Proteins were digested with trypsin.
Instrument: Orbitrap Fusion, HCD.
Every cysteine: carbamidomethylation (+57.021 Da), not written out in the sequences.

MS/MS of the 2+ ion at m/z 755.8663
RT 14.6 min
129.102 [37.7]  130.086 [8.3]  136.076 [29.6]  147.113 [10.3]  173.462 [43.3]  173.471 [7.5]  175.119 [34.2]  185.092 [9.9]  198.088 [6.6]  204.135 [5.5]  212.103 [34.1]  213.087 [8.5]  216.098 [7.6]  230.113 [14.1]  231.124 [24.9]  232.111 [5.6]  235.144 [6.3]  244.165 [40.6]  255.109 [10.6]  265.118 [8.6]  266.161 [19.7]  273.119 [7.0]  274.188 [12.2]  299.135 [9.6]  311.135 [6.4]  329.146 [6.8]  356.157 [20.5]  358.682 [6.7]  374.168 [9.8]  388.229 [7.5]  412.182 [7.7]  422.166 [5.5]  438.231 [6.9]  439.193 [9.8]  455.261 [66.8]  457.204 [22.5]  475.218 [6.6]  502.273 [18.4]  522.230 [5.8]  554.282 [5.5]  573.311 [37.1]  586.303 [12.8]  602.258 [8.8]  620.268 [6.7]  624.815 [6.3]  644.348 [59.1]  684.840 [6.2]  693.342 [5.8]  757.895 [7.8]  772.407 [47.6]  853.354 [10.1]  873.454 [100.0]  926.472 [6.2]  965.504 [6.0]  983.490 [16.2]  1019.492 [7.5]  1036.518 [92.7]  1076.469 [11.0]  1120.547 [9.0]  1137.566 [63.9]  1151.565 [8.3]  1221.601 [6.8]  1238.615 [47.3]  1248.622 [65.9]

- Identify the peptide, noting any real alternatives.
  GSQTTYTQAANNVR
Chance of being right: 99%

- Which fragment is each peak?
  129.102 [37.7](none)  130.086 [8.3](none)  136.076 [29.6](immonium Y)  147.113 [10.3](none)  173.462 [43.3](none)  173.471 [7.5](none)  175.119 [34.2](y1)  185.092 [9.9](none)  198.088 [6.6](int. SQ-H2O)  204.135 [5.5](none)  212.103 [34.1](int. QT-H2O)  213.087 [8.5](none)  216.098 [7.6](int. SQ)  230.113 [14.1](int. QT)  231.124 [24.9](none)  232.111 [5.6](none)  235.144 [6.3](none)  244.165 [40.6](none)  255.109 [10.6](b3-H2O)  265.118 [8.6](int. TY)  266.161 [19.7](none)  273.119 [7.0](b3)  274.188 [12.2](y2)  299.135 [9.6](none)  311.135 [6.4](none)  329.146 [6.8](none)  356.157 [20.5](b4-H2O)  358.682 [6.7](none)  374.168 [9.8](b4)  388.229 [7.5](y3)  412.182 [7.7](none)  422.166 [5.5](none)  438.231 [6.9](none)  439.193 [9.8](none)  455.261 [66.8](none)  457.204 [22.5](b5-H2O)  475.218 [6.6](b5)  502.273 [18.4](y4)  522.230 [5.8](none)  554.282 [5.5](none)  573.311 [37.1](y5)  586.303 [12.8](none)  602.258 [8.8](none)  620.268 [6.7](b6-H2O)  624.815 [6.3](none)  644.348 [59.1](y6)  684.840 [6.2](none)  693.342 [5.8](none)  757.895 [7.8](none)  772.407 [47.6](y7)  853.354 [10.1](none)  873.454 [100.0](y8)  926.472 [6.2](none)  965.504 [6.0](none)  983.490 [16.2](none)  1019.492 [7.5](y9-NH3)  1036.518 [92.7](y9)  1076.469 [11.0](none)  1120.547 [9.0](y10-NH3)  1137.566 [63.9](y10)  1151.565 [8.3](none)  1221.601 [6.8](none)  1238.615 [47.3](y11)  1248.622 [65.9](none)

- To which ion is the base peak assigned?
  The identity of the m/z 873.454 peak is y8: the last 8 residues (TQAANNVR), charge 1+.

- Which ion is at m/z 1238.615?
  The identity of the m/z 1238.615 peak is y11: the last 11 residues (TTYTQAANNVR), charge 1+.